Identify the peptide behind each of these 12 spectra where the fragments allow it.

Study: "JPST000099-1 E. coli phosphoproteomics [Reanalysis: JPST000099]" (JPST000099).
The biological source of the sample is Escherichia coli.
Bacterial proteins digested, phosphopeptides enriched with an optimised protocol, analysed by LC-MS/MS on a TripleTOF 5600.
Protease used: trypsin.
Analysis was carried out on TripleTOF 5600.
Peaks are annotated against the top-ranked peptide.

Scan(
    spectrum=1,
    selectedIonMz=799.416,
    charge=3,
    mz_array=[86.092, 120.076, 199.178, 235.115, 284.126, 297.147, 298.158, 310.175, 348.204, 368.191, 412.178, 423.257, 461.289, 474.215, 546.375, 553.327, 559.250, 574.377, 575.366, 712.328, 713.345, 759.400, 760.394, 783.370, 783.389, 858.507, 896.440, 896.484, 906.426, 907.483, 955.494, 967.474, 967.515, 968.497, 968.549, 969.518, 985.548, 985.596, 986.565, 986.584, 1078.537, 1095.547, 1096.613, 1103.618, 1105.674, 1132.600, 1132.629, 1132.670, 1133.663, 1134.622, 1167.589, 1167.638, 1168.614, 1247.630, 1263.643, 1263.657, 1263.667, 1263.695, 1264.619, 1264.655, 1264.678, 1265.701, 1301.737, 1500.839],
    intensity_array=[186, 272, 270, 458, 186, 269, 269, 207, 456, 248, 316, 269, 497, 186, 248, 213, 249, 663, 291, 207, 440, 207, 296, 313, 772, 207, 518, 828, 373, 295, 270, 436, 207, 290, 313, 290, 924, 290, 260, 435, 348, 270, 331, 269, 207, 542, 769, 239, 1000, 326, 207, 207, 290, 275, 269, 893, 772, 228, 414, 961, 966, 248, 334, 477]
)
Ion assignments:
y(2) 310.175
y(3) 423.257
y(5) 712.328
y(6) 783.370
y(7) 896.440
y(8) 967.474
y(9) 1095.547
y(11) 1263.643
b(4) 461.289
b(5) 574.377
b(9) 985.548
b(10) 1132.629
y(9)-NH3 1078.537
y(20)-H2O(2+) 1132.600
a(2) 199.178
a(5) 546.375
int LPH 348.204
int PAQA 368.191
int PADQF 559.250
Call: LLPHIPADQFPAQALAC[+57.0215]ELYK isolated at M+1 (weak); alternatively LLPHIPADQFPAQ[+0.9840]ALAC[+57.0215]ELYK (very weak)
A deamidated peptide is hard to tell from a heavier isotope of the unmodified one.

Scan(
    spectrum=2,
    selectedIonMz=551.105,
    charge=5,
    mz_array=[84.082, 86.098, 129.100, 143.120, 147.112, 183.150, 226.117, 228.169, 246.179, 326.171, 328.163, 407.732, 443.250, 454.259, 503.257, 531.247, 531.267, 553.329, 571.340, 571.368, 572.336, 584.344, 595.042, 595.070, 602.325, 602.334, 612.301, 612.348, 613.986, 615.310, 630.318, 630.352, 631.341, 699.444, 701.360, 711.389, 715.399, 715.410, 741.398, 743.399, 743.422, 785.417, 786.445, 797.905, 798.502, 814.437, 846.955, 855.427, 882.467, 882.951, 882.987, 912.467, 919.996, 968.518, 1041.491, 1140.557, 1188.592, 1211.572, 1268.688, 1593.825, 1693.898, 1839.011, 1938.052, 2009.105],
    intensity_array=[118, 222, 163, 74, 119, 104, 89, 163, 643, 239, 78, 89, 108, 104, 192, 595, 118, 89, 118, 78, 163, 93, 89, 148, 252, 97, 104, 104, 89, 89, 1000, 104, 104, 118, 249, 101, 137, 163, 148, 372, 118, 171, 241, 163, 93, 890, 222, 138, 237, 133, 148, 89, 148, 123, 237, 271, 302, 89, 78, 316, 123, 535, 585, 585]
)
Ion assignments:
y(1) 147.112
y(2) 246.179
y(5) 571.340
y(6) 699.444
y(7) 798.502
y(17) 1839.011
y(17)(2+) 919.996
y(18) 1938.052
y(19) 2009.105
b(5) 531.247
b(6) 630.318
b(7) 743.399
b(8) 814.437
y(1)-H2O 129.100
y(2)-H2O 228.169
y(5)-H2O 553.329
y(16)-H2O(2+) 882.467
y(16)-NH3(2+) 882.987
b(3)-NH3 328.163
b(6)-H2O 612.301
a(5) 503.257
a(6) 602.325
a(7) 715.410
a(8) 786.445
int PLD 326.171
K-NH3 immonium 84.082
L/I immonium 86.098
Call: STRGEVLAVGNGRILEN[+0.9840]GEVKPLDVK (weak); alternatively STRGEVLAVGN[+0.9840]GRILENGEVKPLDVK (weak)
The site of the modification is ambiguous.

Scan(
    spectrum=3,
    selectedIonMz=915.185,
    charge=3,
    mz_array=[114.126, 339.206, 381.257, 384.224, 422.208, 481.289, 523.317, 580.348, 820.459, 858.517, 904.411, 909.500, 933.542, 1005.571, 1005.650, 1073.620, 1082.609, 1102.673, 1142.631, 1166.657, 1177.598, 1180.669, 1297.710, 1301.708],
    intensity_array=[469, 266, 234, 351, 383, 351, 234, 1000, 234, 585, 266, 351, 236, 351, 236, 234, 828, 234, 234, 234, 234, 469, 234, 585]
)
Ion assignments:
y(8) 858.517
y(20)(2+) 1082.609
y(22)(2+) 1180.669
y(25)(2+) 1301.708
b(4) 384.224
b(6) 580.348
b(11) 1102.673
y(20)-H2O(2+) 1073.620
a(1) 114.126
prec-NH3(3+) 909.500
int PLQ 339.206
Call: [+28.0313]-LGANPVPLQLAIGAEEHFTGVVDLVK[+28.0313] (weak)

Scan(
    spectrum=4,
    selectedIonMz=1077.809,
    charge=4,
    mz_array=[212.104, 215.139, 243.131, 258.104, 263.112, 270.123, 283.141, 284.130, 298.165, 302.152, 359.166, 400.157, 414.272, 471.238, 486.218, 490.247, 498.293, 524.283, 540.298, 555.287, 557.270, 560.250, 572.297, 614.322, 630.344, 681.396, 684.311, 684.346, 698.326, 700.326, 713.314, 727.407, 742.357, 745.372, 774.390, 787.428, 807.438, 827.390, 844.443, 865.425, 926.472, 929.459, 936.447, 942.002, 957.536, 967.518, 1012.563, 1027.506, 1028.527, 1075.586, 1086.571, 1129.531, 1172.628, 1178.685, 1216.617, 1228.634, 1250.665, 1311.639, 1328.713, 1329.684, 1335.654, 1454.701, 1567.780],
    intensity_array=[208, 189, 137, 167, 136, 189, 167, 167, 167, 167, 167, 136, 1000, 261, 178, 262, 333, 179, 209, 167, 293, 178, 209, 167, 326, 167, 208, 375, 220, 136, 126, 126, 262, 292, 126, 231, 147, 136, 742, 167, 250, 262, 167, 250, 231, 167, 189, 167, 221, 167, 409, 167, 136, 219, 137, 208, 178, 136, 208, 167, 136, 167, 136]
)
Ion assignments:
y(4) 414.272
y(6) 630.344
y(7) 745.372
y(8) 844.443
y(9) 957.536
y(10) 1086.571
y(12) 1328.713
y(17)(2+) 942.002
b(9) 1129.531
b(11)-H2O 1311.639
int GQP 283.141
int LWNG 471.238
int PISVT 498.293
Call: WLLDQAEC[+57.0215]IVTLWNGQPISVTPPNFVELEIVDTDPGLK isolated at M+1 (weak); alternatively WLLDQAEC[+57.0215]IVTLWN[+0.9840]GQPISVTPPNFVELEIVDTDPGLK (very weak)
A deamidated peptide is hard to tell from a heavier isotope of the unmodified one.

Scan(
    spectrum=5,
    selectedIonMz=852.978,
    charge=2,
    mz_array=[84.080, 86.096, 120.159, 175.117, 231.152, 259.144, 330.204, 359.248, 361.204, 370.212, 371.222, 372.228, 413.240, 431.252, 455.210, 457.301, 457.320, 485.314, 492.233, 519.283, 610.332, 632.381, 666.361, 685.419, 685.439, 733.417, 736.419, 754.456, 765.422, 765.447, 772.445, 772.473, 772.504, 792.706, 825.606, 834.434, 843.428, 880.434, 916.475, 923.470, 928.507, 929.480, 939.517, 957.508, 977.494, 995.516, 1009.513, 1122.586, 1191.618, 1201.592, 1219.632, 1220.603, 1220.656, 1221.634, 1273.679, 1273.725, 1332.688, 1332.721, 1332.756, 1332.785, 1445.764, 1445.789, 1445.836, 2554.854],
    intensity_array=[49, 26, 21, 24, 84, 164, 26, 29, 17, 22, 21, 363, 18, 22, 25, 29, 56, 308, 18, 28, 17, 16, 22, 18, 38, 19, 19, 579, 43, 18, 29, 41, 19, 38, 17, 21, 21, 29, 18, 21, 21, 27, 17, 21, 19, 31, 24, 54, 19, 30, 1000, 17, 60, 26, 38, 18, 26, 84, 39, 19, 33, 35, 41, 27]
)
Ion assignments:
y(1) 175.117
b(4) 371.222
b(11)-NH3 995.516
K-NH3 immonium 84.080
L/I immonium 86.096
Call: VLTGGVDAN[+0.9840]ALHRPKR (very weak); alternatively VLTGGVDANALHRPKR isolated at M+1 (very weak)
A deamidated peptide is hard to tell from a heavier isotope of the unmodified one.

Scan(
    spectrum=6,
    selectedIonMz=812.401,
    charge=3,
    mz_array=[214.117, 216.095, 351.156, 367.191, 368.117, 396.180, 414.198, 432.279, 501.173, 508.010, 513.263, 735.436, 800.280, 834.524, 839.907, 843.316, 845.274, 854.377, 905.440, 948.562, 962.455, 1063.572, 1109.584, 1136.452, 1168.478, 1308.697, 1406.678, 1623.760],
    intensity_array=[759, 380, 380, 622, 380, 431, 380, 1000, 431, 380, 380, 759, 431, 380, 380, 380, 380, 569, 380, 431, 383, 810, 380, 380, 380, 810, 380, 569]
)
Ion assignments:
y(4) 432.279
y(6) 735.436
y(9) 1063.572
b(4) 414.198
b(5) 513.263
Call: GEQVVNIGSQDMNDNVW[+3.9949]LTLAK (weak)

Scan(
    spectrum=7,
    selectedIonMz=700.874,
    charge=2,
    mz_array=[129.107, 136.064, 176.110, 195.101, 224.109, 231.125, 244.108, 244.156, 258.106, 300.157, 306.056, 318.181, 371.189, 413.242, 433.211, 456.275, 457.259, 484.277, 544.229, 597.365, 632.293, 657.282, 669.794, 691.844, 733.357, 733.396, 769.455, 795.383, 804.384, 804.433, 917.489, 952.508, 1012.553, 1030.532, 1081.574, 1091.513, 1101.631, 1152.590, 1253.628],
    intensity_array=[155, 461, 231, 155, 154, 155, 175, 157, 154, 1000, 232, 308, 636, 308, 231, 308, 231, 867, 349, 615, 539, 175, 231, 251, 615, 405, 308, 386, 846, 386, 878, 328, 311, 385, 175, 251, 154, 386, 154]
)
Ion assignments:
y(3) 318.181
y(4) 433.211
y(6) 632.293
y(7) 733.357
y(8) 804.384
y(9) 917.489
b(3) 300.157
b(4) 371.189
b(5) 484.277
b(6) 597.365
b(8) 769.455
y(5)-NH3 544.229
y(10)-H2O 1012.553
int DIAI 413.242
Call: ADIAIIATAQN[+0.9840]GNK (strong)
Monoisotopic mass: 1399.7307 Da
Cleavages seen: 8 of 13
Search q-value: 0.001
From protein: Uncharacterized lipoprotein YajG (yajG, P0ADA5)
Location: 127-140

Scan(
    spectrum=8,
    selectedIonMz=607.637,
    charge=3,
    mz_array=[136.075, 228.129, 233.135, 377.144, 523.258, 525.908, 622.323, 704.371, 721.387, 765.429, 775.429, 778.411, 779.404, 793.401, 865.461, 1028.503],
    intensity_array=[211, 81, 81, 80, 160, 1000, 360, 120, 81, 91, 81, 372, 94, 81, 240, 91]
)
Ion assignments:
y(4) 523.258
y(5) 622.323
y(6) 721.387
y(7) 778.411
y(9) 1028.503
b(8) 793.401
y(6)-NH3 704.371
a(2) 233.135
int DW[+3.9949]A 377.144
Y immonium 136.075
Call: M[+15.9949]IIGGFSAYSGVVDW[+3.9949]AK (weak)

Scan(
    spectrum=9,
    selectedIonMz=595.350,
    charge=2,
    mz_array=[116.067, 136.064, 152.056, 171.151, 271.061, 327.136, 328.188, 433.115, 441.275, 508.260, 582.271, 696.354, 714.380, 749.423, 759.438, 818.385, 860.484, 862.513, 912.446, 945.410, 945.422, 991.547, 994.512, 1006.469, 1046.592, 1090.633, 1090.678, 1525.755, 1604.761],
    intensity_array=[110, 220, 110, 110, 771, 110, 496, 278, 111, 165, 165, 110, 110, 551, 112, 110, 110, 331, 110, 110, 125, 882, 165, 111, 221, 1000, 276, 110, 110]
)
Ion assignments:
y(7) 749.423
y(8) 862.513
y(9) 991.547
y(10) 1090.633
b(3) 328.188
b(4) 441.275
b(7)-H2O 714.380
a(2) 171.151
Call: [+28.0313]-AVEIGSFLLGR (weak)

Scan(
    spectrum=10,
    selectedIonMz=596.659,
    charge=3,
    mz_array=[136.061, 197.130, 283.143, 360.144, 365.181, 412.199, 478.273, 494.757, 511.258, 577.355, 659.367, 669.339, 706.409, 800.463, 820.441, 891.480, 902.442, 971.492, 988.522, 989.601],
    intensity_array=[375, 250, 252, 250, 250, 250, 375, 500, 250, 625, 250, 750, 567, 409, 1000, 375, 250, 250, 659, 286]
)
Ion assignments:
y(3) 478.273
y(4) 577.355
y(6) 820.441
y(7) 891.480
y(8) 988.522
y(8)(2+) 494.757
b(3) 360.144
b(7) 800.463
y(8)-NH3 971.492
y(12)-NH3(2+) 706.409
b(6)-H2O 669.339
int PAN 283.143
int PANEV 511.258
Call: TEELLTLPANEVLW[+3.9949]R (weak)

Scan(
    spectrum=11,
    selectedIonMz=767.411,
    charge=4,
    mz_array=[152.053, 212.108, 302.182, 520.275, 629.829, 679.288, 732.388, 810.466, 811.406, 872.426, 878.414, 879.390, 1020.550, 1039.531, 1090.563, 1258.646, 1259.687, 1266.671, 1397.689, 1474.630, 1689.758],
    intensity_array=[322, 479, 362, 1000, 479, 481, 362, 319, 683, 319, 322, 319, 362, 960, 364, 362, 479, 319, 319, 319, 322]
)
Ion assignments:
y(7) 878.414
y(9) 1090.563
y(11) 1258.646
y(11)(2+) 629.829
b(7) 811.406
b(9) 1039.531
b(9)(2+) 520.275
b(11) 1266.671
Call: [+28.0313]-DK[+28.0313]PEDAVLDVQGIATVTPAIVQAC[+57.0215]TQDK[+28.0313] (weak)

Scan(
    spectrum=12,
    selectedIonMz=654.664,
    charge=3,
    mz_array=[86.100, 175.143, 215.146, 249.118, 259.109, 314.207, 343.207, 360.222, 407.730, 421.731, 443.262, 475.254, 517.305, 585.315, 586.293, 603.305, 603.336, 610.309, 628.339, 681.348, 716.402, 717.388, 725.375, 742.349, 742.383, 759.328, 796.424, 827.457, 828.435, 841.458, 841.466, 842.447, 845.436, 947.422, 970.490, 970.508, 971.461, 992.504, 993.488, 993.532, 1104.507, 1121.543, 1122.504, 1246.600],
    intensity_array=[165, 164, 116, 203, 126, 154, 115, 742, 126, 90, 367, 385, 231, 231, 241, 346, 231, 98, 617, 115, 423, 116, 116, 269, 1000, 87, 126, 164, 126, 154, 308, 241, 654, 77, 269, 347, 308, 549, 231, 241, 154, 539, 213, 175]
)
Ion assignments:
y(1) 175.143
y(3) 360.222
y(4) 475.254
y(5) 603.305
y(6) 716.402
y(7) 845.436
y(8) 992.504
y(9) 1121.543
b(3) 314.207
b(6) 628.339
b(7) 742.383
b(8) 841.458
b(9) 970.490
b(11) 1246.600
y(5)-NH3 586.293
y(9)-NH3 1104.507
b(6)-H2O 610.309
Call: [+28.0313]-TLAEGQNVEFEIQDGQK[+28.0313] (strong)
Monoisotopic mass: 1960.9742 Da
Cleavages seen: 11 of 16
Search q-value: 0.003
From protein: Cold shock-like protein CspC (cspC, P0A9Y8)
Location: 43-59